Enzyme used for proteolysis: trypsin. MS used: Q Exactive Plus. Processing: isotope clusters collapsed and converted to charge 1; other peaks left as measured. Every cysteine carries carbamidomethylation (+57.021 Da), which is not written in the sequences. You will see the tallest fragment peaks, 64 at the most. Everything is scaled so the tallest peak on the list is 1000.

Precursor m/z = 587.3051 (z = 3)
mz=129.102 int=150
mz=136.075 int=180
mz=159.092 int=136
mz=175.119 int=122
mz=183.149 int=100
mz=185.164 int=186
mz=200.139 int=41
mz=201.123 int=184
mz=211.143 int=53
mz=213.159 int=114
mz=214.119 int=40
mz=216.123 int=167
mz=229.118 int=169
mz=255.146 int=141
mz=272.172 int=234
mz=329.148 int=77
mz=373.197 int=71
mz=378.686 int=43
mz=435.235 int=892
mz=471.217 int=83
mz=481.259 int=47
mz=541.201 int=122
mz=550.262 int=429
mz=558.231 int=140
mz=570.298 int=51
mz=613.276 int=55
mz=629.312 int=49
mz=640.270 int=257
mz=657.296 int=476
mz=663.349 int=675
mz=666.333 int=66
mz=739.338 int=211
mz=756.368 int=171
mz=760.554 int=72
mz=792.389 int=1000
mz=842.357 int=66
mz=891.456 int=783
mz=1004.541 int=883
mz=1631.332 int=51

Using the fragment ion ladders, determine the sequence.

Precursor at m/z 587.3051 and 3+, hence neutral mass 1758.893 Da.

Series: y; read from: C-terminus; start: water plus a proton (19.018):
y1 175.119: +156.101 = R
y2 272.172: +97.053 = P
y3 435.235: +163.063 = Y
y4 550.262: +115.027 = D
y5 663.349: +113.087 = L/I
y6 792.389: +129.040 = E
y7 891.456: +99.067 = V
y8 1004.541: +113.085 = L/I
How far from the last y ion to MH+? 755.36 = a gap that this step does not resolve

b-ion ladder, read starting at the N-terminus, from a single proton (1.007):
b 558.231: +557.224 = a gap that this step does not resolve
b 657.296: +99.065 = V
b 756.368: +99.072 = V

Result: [557.224 Da]VVLVELDYPR, incomplete where a mass is shown. Leu and Ile weigh the same, so both are written L.

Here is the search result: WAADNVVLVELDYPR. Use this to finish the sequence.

WAADN weighs 557.223, for the gap of 557.224.
Calculated mass 1758.894 Da; observed 1758.893 Da.

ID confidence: 0.99
Interpreted peaks:
  792.389 y6
  435.235 y3
  1004.541 y8
  891.456 y7
  663.349 y5
  657.296 b6
  550.262 y4
  640.270 b6-NH3
  272.172 y2
  739.338 b7-NH3
  185.164 int. VL-CO
  201.123 int. VE-CO
  136.075 Imm-Y
  756.368 b7
  229.118 int. VE
  255.146 y2-NH3
  558.231 b5
  159.092 Imm-W
  541.201 b5-NH3
  175.119 y1
  213.159 int. VL
  329.148 int. DNV
  214.119 int. NV